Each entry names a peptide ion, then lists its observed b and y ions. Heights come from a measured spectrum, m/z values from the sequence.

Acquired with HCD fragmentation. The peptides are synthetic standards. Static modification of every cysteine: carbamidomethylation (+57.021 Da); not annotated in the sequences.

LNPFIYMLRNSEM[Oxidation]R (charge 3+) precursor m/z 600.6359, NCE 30
175.119	3	y1
228.134	22	b2
322.154	5	y2
461.232	2	y7++
526.752	4	y8++
608.284	28	y9++
664.826	42	y10++
738.360	29	y11++
786.887	100	y12++
843.908	5	y13++

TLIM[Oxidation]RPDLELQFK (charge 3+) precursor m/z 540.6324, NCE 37
147.113	54	y1
215.139	70	b2
294.181	100	y2
328.223	4	b3
389.229	3	y6++
422.240	17	y3
478.765	6	b8++
495.269	3	y8++
535.324	23	y4
573.319	13	y9++
646.837	38	y10++
663.858	3	b11++
664.366	9	y5
703.379	64	y11++
728.412	13	b6
759.921	4	y12++
777.451	14	y6
843.439	7	b7
956.523	6	b8
989.530	20	y8
1085.566	7	b9

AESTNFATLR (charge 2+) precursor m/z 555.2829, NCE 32
175.119	10	y1
201.087	39	b2
288.119	5	b3
288.203	6	y2
389.251	17	y3
460.288	41	y4
607.356	36	y5
721.399	42	y6
822.447	26	y7
909.479	100	y8
1038.521	3	y9

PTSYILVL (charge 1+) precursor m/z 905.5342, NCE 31
199.108	20	b2
286.140	33	b3
449.203	100	b4
562.287	87	b5
675.371	50	b6
774.440	12	b7

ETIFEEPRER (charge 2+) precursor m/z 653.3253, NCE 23
175.119	55	y1
231.098	11	b2
343.683	21	y5++
344.182	18	b3
481.738	11	y7++
538.280	23	y8++
557.315	100	y4
588.804	84	y9++
620.293	16	b5
686.358	35	y5
749.335	33	b6
815.401	17	y6
962.469	14	y7
1131.532	50	b9

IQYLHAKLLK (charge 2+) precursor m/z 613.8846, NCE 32
147.113	62	y1
242.150	100	b2
260.197	21	y2
355.240	15	y6++
373.281	10	y3
405.213	41	b3
411.782	5	y7++
493.313	33	y8++
501.376	11	y4
518.297	5	b4
557.343	23	y9++
572.413	21	y5
655.356	10	b5
709.472	52	y6
822.556	36	y7
854.488	15	b7
967.572	21	b8
985.619	92	y8
1080.656	21	b9
1113.678	7	y9

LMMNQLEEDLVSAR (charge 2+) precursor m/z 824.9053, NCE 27
175.119	16	y1
245.132	52	b2
246.156	7	y2
333.188	51	y3
376.172	8	b3
432.257	23	y4
490.215	10	b4
545.341	19	y5
618.274	13	b5
637.323	6	y11++
660.367	16	y6
702.843	17	y12++
731.358	6	b6
768.363	7	y13++
789.410	44	y7
918.453	100	y8
1031.537	90	y9
1104.470	8	b9
1159.595	28	y10
1217.554	6	b10
1273.638	43	y11
1404.679	34	y12

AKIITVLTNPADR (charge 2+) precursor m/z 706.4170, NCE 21
175.119	14	y1
200.139	50	b2
290.146	2	y2
313.223	34	b3
426.307	47	b4
458.236	32	y4
527.355	25	b5
572.279	42	y5
606.851	2	y11++
626.424	65	b6
670.898	2	y12++
673.326	81	y6
739.508	52	b7
786.410	100	y7
840.555	31	b8
885.479	44	y8
954.598	17	b9
986.527	88	y9
1099.611	58	y10
1212.695	37	y11
1237.715	9	b12

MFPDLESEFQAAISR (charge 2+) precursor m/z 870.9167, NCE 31
175.119	11	y1
262.151	26	y2
279.116	19	b2
375.235	14	y3
446.272	22	y4
517.309	26	y5
604.280	3	b5
645.368	22	y6
731.862	41	y13++
792.436	49	y7
805.396	9	y14++
921.479	29	y8
1008.511	100	y9
1137.553	68	y10
1250.638	37	y11
1365.664	27	y12
1462.717	54	y13

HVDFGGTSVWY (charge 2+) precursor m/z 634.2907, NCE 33
182.081	39	y1
237.135	31	b2
278.629	3	b5++
307.140	2	b6++
357.664	2	b7++
368.160	66	y2
499.230	17	b4
543.754	12	b10++
556.251	13	b5
613.273	18	b6
714.321	24	b7
801.353	71	b8
900.421	100	b9
1086.500	11	b10

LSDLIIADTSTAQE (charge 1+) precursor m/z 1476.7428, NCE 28
201.123	2	b2
276.119	13	y2
316.150	19	b3
347.156	7	y3
429.234	70	b4
448.204	6	y4
535.236	6	y5
542.318	100	b5
636.284	6	y6
655.403	42	b6
726.440	29	b7
751.310	7	y7
822.348	16	y8
841.467	24	b8
935.432	13	y9
942.514	37	b9
1029.546	4	b10
1048.516	2	y10
1130.594	3	b11
1201.631	5	b12
1329.690	3	b13